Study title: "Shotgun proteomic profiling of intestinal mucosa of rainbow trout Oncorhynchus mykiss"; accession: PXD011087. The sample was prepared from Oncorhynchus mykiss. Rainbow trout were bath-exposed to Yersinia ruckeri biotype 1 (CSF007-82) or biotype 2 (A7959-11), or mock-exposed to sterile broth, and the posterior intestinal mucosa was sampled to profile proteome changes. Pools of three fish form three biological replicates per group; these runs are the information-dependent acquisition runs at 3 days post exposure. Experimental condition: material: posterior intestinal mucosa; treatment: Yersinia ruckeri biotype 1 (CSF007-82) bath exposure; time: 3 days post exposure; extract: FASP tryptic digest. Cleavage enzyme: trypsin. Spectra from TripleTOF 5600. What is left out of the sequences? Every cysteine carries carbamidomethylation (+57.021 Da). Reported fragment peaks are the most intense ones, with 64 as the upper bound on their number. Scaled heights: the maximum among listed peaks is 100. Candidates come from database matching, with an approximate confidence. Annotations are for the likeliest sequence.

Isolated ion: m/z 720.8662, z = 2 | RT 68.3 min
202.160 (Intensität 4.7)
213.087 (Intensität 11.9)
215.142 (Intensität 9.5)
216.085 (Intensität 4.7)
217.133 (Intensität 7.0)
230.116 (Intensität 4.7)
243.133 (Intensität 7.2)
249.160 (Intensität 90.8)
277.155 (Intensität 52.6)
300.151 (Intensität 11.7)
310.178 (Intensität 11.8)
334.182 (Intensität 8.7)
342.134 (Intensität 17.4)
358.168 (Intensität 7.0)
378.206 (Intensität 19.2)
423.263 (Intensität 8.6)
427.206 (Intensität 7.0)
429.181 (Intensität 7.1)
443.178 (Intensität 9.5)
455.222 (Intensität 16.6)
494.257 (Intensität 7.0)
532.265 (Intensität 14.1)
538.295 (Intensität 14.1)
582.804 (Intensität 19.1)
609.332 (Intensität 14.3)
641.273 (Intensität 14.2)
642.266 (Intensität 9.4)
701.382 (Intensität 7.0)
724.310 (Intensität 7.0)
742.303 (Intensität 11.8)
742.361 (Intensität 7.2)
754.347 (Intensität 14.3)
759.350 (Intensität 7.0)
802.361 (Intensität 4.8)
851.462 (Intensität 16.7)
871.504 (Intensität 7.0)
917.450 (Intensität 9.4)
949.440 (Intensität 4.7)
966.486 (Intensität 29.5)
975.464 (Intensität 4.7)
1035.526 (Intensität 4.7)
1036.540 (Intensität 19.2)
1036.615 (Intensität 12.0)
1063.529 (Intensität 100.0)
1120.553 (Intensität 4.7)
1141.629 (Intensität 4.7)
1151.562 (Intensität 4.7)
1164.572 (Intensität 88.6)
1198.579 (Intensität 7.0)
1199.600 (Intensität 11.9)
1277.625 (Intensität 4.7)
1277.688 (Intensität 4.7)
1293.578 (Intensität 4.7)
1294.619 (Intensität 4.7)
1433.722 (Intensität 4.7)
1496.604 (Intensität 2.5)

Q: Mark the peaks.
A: 310.178 y2 | 423.263 y3 | 538.295 y4 | 609.332 y5 | 851.462 y7 | 966.486 y8 | 1063.529 y9 | 532.265 y9²⁺ | 1164.572 y10 | 582.804 y10²⁺ | 1277.688 y11 | 277.155 b2 | 378.206 b3 | 1294.619 b11 | 949.440 y8-NH3 | 249.160 a2 | 213.087 internal-PD | 215.142 internal-IT | 243.133 internal-EL | 342.134 internal-PDE | 443.178 internal-TPDE

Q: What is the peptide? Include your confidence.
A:
* YITPDELADLYK, 99%